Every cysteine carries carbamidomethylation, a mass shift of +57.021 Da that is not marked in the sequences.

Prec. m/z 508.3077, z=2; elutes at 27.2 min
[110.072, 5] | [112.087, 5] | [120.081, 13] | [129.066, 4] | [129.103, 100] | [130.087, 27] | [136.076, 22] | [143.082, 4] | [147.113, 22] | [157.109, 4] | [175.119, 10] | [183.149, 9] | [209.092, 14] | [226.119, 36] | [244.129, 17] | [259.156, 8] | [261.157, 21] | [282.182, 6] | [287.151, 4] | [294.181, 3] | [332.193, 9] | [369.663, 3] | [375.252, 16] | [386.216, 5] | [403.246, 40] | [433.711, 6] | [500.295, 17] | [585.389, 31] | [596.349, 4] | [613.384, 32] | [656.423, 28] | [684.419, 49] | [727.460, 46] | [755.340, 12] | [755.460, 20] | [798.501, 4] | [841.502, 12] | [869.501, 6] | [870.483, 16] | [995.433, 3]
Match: RFVPIAANK
P(correct): 99%
Calculated mass: 1014.5974 Da
Matched intensity: 77%
Bond coverage: 6 of 8
Source protein: Aspartate-semialdehyde dehydrogenase (asd, A0AAE6M775)
Protein positions: 78-86
Observed mass: 1014.601 Da
Peak assignments:
ion	m/z
y1 +K	147.113
y2 +N	261.157
y3 +A	332.193
b3 +RFV	403.246
b4 +P	500.295
b5 +I	613.384
b6 +A	684.419
b7 +A	755.460
b8 +N	869.501
y1-H2O	129.103
y1-NH3	130.087
y2-NH3	244.129
b2-NH3	287.151
b3-NH3	386.216
b5-NH3	596.349
a3	375.252
a5	585.389
a6	656.423
a7	727.460
a8	841.502
internal AA	143.082
internal PIA	282.182
Imm-R-NH3	112.087
Imm-F	120.081

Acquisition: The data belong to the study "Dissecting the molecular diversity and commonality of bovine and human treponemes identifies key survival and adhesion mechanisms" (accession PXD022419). Experimental condition: material: cell pellet. For digestion, trypsin was used. These spectra were measured on Q Exactive.